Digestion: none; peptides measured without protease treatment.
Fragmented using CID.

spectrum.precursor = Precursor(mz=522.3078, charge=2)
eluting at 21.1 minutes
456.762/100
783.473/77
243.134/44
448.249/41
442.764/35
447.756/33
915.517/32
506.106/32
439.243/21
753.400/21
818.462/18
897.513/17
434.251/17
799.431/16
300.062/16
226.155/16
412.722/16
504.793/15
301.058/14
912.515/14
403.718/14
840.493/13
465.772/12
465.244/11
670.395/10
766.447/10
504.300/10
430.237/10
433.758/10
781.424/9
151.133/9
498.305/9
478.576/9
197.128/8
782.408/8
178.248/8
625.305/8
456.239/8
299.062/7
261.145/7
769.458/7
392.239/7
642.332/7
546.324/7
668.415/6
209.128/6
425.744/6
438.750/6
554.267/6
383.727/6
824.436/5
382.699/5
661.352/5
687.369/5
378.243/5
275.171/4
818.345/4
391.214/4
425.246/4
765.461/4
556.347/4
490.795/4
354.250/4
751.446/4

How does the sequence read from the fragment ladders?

For the precursor at m/z 522.3078 in charge state 2+, the neutral mass is 1042.601 Da.

y series | from C-terminus | start H2O + H+ (19.018):
y2 261.145: +242.127 = a gap that may be E + L/I, or K + N (this step gives no order)
y? 818.462: +557.317 = residues left unassigned
y? 915.517: +97.055 = P
Delta (MH+ - last y): 128.09 = K

Stepping through the b ions from the N-terminus, beginning from a proton (1.007):
b2 226.155: +225.148 = a gap that may be K + P (this step gives no order)
b3 354.250: +128.095 = K
b5 556.347: +202.097 = a gap that may be A + M, or C + V, or T + T (this step gives no order)
b6 670.395: +114.048 = N
b7 783.473: +113.078 = L/I
b8 912.515: +129.042 = E
Delta mass, final b ion to full peptide (MH+ minus water): 113.08 = L/I

Sequence with mass gaps: KPK[202.097 Da]NLEL. Leu and Ile weigh the same, so both are written L.

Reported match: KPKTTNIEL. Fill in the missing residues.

202.097 Da is TT, whose residues add up to 202.095.
Its calculated mass is 1042.602 Da, and the precursor gives 1042.601.

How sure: secure
Peaks accounted for: {"y2": 261.145, "y7": 818.462, "y8": 915.517, "b2": 226.155, "b3": 354.250, "b5": 556.347, "b6": 670.395, "b7": 783.473, "b7++": 392.239, "b8": 912.515, "b8++": 456.762, "y2-H2O": 243.134, "y8-H2O": 897.513, "b2-NH3": 209.128, "b7-H2O": 765.461, "b7-NH3": 766.447, "b7-NH3++": 383.727, "b8-H2O++": 447.756, "b8-NH3++": 448.249}